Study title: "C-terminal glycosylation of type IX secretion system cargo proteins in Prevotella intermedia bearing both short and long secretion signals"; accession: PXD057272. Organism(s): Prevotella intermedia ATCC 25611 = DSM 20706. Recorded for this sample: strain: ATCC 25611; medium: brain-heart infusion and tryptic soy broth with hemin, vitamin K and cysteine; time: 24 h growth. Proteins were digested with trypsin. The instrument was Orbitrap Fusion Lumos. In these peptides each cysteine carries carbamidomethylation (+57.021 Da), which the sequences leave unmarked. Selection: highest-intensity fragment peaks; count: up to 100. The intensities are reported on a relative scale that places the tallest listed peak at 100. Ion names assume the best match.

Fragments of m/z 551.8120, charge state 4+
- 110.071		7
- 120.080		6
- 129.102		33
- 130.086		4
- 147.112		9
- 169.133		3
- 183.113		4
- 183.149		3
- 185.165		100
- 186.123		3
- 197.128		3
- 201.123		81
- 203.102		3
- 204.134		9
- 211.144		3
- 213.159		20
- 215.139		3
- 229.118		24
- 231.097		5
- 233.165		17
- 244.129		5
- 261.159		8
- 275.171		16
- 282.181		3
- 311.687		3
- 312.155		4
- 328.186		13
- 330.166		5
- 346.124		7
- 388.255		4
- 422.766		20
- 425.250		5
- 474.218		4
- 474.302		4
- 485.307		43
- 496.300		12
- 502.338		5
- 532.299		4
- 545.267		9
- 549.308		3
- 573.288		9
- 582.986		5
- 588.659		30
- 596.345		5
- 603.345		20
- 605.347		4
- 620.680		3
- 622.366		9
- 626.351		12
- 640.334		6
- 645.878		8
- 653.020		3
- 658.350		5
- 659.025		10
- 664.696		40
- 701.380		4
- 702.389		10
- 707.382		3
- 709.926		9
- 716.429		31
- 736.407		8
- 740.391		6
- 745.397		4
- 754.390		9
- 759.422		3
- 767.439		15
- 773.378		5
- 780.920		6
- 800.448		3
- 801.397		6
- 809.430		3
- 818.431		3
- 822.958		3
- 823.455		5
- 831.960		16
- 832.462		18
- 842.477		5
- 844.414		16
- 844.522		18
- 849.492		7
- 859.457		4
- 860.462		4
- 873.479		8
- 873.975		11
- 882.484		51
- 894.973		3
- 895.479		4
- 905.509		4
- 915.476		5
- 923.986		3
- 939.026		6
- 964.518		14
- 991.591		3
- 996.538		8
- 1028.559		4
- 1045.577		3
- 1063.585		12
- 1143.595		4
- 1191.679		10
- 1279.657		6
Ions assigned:
y1 +K: 147.112
y2 +G: 204.134
y3 +A: 275.171
y4 +L: 388.255
y5 +P: 485.307
y6 +H: 622.366
y6(2+): 311.687
y7 +N: 736.407
y8 +L: 849.492
y8(2+): 425.250
y9 +D: 964.518
y10 +V: 1063.585
y10(2+): 532.299
y11 +K: 1191.679
y11(2+): 596.345
y12(2+) +V: 645.878
y13(2+) +K: 709.926
y14(2+) +D: 767.439
y15(2+) +E: 831.960
y16(2+) +T: 882.484
y16(3+): 588.659
y17(2+) +I: 939.026
y17(3+): 626.351
y18(2+) +D: 996.538
y18(3+): 664.696
y19(3+) +I: 702.389
b2 +VI: 213.159
b3 +D: 328.186
b15(2+): 860.462
y1-H2O: 129.102
y1-NH3: 130.086
y2-H2O: 186.123
y8-NH3: 832.462
y10-H2O: 1045.577
y15-H2O(2+): 822.958
y15-NH3(2+): 823.455
y16-H2O(2+): 873.479
y16-NH3(2+): 873.975
a2: 185.165
internal PL-CO: 183.149
internal IT-H2O: 197.128
internal ID-CO: 201.123
internal TE-CO: 203.102
internal PL: 211.144
internal IT: 215.139
internal ID: 229.118
internal TE: 231.097
internal DK: 244.129
internal PLA: 282.181
internal DIT-H2O: 312.155
internal DIT: 330.166
internal TED: 346.124
internal TEDK: 474.218
imm. H: 110.071
First choice: VIDITEDKVKVDLNHPLAGK
Confidence: firm
Formula: C98H166N26O31; Error: -1.1 ppm; Share of listed intensity explained: 70%; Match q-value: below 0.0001; Neutral mass: 2203.219 Da; Order not fixed by the main ion series: none
Likely co-fragmented peptide: FLADLPEGSR (2+), giving b2 261.159, y5 545.267, y6 658.350, y7 773.378, y8 844.414